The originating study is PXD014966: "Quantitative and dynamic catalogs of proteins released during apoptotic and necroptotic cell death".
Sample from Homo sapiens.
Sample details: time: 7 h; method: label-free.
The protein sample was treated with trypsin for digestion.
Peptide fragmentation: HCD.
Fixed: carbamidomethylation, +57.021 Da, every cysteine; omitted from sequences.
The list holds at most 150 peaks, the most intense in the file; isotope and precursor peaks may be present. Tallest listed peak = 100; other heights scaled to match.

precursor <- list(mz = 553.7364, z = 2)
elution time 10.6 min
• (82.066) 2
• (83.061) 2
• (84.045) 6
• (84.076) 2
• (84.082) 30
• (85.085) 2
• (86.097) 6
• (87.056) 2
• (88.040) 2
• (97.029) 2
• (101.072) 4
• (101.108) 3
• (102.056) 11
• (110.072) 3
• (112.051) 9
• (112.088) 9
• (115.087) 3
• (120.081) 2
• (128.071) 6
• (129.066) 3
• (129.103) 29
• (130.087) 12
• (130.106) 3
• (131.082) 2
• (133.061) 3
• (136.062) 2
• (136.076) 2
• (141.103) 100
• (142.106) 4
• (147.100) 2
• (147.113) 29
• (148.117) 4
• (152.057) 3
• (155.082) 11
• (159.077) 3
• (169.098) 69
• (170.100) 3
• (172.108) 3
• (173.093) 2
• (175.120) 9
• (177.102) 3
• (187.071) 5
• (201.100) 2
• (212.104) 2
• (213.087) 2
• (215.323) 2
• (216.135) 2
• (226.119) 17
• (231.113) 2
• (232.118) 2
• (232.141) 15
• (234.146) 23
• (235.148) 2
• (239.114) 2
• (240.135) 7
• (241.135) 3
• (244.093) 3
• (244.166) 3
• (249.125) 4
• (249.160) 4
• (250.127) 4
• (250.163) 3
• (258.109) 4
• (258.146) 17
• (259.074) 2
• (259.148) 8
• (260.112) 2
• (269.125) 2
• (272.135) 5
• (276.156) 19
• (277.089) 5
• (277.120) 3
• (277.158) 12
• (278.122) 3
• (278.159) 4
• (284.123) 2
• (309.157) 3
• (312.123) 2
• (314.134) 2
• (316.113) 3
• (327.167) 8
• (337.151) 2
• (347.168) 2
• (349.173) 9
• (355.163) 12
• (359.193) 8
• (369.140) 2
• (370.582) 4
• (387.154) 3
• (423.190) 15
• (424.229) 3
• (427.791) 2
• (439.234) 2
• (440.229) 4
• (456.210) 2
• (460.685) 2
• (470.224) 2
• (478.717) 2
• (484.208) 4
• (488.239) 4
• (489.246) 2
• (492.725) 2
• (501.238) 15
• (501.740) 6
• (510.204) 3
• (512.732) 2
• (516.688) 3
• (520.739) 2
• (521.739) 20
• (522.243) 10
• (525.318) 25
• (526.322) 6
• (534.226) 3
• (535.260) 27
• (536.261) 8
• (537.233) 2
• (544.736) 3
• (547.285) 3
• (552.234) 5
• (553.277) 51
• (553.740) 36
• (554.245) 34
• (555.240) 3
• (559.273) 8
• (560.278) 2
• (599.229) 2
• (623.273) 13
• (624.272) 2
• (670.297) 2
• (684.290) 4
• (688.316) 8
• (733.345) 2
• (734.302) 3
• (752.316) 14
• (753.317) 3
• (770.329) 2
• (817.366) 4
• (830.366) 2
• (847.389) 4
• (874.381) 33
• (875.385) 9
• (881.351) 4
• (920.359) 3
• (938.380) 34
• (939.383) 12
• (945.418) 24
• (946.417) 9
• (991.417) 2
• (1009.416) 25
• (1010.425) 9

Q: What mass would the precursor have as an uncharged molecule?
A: (m/z − 1.00728) × 2 = 1105.458 Da.

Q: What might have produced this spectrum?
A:
#1 PAGEEAEM[Oxidation]EK - very strong

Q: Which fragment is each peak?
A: imm(E-H2O) 84.045, imm(K-NH3) 84.082, imm(K-NH3) M+1 85.085, int. AG-CO 101.072, imm(K) 101.108, imm(E) 102.056, int. AG 129.066, y_1-H2O 129.103, y_1-NH3 130.087, y_1-H2O M+1 130.106, a_2 141.103, a_2 M+1 142.106, y_1 147.113, y_1 M+1 148.117, int. GE-CO 159.077, b_2 169.098, b_2 M+1 170.100, int. GE 187.071, b_3 226.119, int. AGE 258.109, y_2-H2O 258.146, int. EM[Oxidation]-H2O 259.074, y_2 276.156, int. EM[Oxidation] 277.089, int. GEE 316.113, a_4 327.167, b_4-H2O 337.151, b_4 355.163, y_3-CH4SO 359.193, int. AGEE 387.154, y_3 423.190, a_5 456.210, y_8-H2O++ 460.685, b_5 484.208, y_4-CH4SO 488.239, y_4-CH4SO M+1 489.246, prec-CH4SO++ 521.739, prec-CH4SO++ M+1 522.243, y_4-H2O 534.226, b_6-H2O 537.233, prec-H2O++ 544.736, prec++ 553.740, prec++ M+1 554.245, y_5-CH4SO 559.273, y_5-CH4SO M+1 560.278, y_5 623.273, y_5 M+1 624.272, b_7 684.290, y_6-CH4SO 688.316, y_6-H2O 734.302, y_6 752.316, y_6 M+1 753.317, y_8-CH4SO 874.381, y_8-CH4SO M+1 875.385, y_7 881.351, y_8 938.380, y_8 M+1 939.383, y_9-CH4SO 945.418, y_9-CH4SO M+1 946.417, y_9 1009.416, y_9 M+1 1010.425